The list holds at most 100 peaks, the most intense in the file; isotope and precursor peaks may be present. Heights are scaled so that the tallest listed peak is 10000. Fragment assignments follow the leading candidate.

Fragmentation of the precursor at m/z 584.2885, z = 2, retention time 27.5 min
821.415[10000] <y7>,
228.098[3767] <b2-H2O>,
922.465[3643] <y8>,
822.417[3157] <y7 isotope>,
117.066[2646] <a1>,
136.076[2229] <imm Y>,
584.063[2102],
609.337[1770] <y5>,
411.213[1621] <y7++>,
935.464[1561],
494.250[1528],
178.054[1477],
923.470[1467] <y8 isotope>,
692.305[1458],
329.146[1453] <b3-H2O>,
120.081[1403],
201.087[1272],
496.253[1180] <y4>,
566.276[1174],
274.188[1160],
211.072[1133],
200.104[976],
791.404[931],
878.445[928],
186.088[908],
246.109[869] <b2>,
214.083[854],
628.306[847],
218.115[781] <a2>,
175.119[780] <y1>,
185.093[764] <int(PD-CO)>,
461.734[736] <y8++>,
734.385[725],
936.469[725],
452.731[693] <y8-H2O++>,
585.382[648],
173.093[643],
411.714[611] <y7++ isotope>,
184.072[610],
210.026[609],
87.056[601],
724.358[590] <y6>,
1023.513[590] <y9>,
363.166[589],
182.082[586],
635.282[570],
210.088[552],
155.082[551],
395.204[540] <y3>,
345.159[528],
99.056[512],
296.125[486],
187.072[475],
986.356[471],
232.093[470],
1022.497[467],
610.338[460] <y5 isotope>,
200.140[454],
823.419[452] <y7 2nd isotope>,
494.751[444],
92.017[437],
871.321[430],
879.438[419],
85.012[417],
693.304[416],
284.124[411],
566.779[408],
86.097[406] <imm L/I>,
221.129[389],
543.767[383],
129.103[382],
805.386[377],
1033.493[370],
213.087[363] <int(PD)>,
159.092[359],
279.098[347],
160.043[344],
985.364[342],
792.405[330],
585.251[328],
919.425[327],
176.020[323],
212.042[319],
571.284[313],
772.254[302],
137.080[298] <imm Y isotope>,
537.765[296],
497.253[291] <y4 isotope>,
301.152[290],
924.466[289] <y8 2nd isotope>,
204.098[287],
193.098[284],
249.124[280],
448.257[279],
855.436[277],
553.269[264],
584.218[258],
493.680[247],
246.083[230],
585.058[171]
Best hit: [Carbamidomethyl]-STTPDITGYR
Confidence in the match: probable, 85%
Other possibilities: none
PTMs: carbamidomethylation on the N-terminus | Mass error: +4.9 ppm | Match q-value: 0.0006 | Protein match: Fibronectin (FN1, P02751) | Protein positions: 1198-1207 | Protein's organism: Homo sapiens | Precursor neutral mass: 1166.562 Da

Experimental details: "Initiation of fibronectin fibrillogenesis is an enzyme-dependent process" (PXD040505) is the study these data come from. Biological source: Homo sapiens. Proteins reduced with DTT, alkylated with iodoacetamide, trypsin digested in solution or in gel; C18 desalting; reverse-phase nanoLC on a Reprosil capillary; Q Exactive Plus or HF, positive mode, top 10 or top 18 HCD; MaxQuant or Andromeda search with lysine oxidation as a variable modification. Digested with trypsin. For these spectra the fragmentation method was HCD.